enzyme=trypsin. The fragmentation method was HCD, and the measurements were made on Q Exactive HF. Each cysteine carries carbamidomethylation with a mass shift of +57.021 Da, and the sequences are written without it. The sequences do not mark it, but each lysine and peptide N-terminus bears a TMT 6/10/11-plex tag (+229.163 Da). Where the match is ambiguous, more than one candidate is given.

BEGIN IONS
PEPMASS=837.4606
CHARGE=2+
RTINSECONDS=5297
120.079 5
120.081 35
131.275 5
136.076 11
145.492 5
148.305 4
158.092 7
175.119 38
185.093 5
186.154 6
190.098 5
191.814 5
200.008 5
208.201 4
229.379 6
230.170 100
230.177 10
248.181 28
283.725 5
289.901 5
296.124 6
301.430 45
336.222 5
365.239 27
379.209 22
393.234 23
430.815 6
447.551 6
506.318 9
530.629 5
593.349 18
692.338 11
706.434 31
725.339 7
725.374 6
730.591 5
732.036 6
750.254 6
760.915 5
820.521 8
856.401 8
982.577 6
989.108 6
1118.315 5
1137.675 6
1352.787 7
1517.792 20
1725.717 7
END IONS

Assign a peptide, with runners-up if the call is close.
{"YLSLLYPSEGFR": 0.99}

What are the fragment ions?
230.170 tag ion
175.119 y1
120.081 imm F
706.434 b4
365.239 a1
393.234 b1
379.209 y3
593.349 b3
692.338 y6
136.076 imm Y
506.318 b2
158.092 y1-NH3
982.577 b6

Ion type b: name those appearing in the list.
b1, b2, b3, b4 and b6.

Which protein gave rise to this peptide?
Protein mono-ADP-ribosyltransferase PARP4 (Parp4, E9PYK3), residues 952 to 963.

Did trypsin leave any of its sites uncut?
Zero missed sites.